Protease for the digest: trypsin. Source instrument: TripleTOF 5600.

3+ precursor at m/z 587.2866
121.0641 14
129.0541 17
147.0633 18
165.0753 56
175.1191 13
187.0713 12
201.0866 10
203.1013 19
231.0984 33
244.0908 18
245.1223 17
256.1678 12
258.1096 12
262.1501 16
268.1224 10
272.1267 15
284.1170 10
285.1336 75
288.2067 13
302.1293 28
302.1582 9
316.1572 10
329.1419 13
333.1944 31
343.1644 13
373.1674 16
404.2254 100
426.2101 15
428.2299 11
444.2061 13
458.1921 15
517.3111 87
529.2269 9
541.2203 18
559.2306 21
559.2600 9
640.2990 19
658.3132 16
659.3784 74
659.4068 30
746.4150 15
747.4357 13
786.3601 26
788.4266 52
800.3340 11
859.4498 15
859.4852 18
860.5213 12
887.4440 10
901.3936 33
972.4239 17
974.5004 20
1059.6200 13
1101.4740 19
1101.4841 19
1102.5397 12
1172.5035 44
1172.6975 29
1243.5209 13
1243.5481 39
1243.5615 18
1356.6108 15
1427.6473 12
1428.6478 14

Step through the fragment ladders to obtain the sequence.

A neutral mass of 1758.838 Da follows from the precursor at m/z 587.2866 with charge 3+.

The y series is read from the C-terminus and starts from water plus a proton (19.018):
y1 175.1191: +156.1013 = R
y2 262.1501: +87.0310 = S
y3 333.1944: +71.0443 = A
y4 404.2254: +71.0310 = A
y5 517.3111: +113.0857 = L/I
y7 659.3784: +142.0673 = a gap consistent with A + A
y8 788.4266: +129.0482 = E
y9 859.4498: +71.0232 = A
y? 1102.5397: +243.0899 = a gap (could be D + Q, or E + N, or G + W, in either order)
Last y ion to whole peptide (MH+): 657.31 = an open gap

Reading from the N-terminal end, the b series starts at a proton (1.007):
b2 231.0984: +230.0911 = a gap (could be E + T, or M + V, in either order)
b3 302.1293: +71.0309 = A
b4 373.1674: +71.0381 = A
b5 444.2061: +71.0387 = A
b6 559.2306: +115.0245 = D
b7 658.3132: +99.0826 = V
b? 786.3601: +128.0469 = a gap (could be Q, or A + G, in either order)
b? 901.3936: +115.0335 = D
b? 972.4239: +71.0303 = A
b? 1101.4740: +129.0501 = E
b? 1172.5035: +71.0295 = A
b? 1243.5481: +71.0446 = A

What the steps support is <gap 230.0911>AAADV<gap 128.0469>DAEAALAASR; they leave the rest open. L stands for leucine or isoleucine, which have the same mass.

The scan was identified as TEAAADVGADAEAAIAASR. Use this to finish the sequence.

230.0911: TE, 230.090 by calculation
128.0469: GA, 128.059 by calculation
Total: 1758.838 Da calculated, 1758.838 Da from the precursor.

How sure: secure, 99%
Peak labels:
- 175.12: y1
- 262.15: y2
- 333.19: y3
- 404.23: y4
- 517.31: y5
- 659.38: y7
- 788.43: y8
- 859.45: y9
- 974.50: y10
- 1102.54: y12
- 231.10: b2
- 302.13: b3
- 373.17: b4
- 444.21: b5
- 559.23: b6
- 658.31: b7
- 786.36: b9
- 901.39: b10
- 972.42: b11
- 1101.47: b12
- 1172.50: b13
- 1243.55: b14
- 1356.61: b15
- 1427.65: b16
- 245.12: y2-NH3
- 316.16: y3-NH3
- 541.22: b6-H2O
- 640.30: b7-H2O
- 203.10: a2
- 187.07: internal-AD
- 201.09: internal-EA
- 244.09: internal-GAD
- 258.11: internal-AAD
- 329.14: internal-AAAD
- 1428.65: b16 13C